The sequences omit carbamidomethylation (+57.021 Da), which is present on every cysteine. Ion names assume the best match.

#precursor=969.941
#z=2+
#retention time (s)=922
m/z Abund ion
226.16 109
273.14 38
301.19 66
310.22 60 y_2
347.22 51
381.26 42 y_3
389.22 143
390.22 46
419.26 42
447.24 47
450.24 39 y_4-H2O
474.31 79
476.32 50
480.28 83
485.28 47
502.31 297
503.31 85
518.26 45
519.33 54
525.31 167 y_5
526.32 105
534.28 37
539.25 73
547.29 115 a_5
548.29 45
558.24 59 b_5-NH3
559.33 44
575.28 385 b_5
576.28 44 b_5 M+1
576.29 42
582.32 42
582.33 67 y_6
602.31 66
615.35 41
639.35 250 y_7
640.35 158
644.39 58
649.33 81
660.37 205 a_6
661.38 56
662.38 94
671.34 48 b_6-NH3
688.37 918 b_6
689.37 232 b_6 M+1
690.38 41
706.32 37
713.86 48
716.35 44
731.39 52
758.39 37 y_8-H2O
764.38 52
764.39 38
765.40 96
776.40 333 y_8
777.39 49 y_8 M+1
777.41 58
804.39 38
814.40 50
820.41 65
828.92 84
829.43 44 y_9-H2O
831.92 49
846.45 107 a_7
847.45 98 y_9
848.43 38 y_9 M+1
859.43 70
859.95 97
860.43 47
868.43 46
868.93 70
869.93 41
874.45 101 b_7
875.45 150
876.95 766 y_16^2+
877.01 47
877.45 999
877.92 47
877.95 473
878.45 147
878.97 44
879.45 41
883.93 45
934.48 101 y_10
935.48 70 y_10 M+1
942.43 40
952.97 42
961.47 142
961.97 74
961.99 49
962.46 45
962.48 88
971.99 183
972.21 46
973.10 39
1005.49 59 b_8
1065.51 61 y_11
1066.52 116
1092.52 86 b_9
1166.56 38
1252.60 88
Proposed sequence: GEPQYLWMSAHGGGSAYK, firm
PTMs: none | Theoretical neutral mass: 1937.8730 Da | Explained intensity: 42% | Backbone bonds with an ion: 12 of 17 | Taxon: Saccharomyces cerevisiae | Residues the ladder does not order: G1-E2, P3-Y5, G14-S15, Y17-K18

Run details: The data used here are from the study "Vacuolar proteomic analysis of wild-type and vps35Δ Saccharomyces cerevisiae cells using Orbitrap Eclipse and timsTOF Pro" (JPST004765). Organism(s): Saccharomyces cerevisiae. Experimental condition: strain: BY4741; material: isolated vacuoles; genotype: vps35 deletion; time: stationary phase. Proteins were proteolysed with trypsin. Fragment tolerance: 0.5 m/z.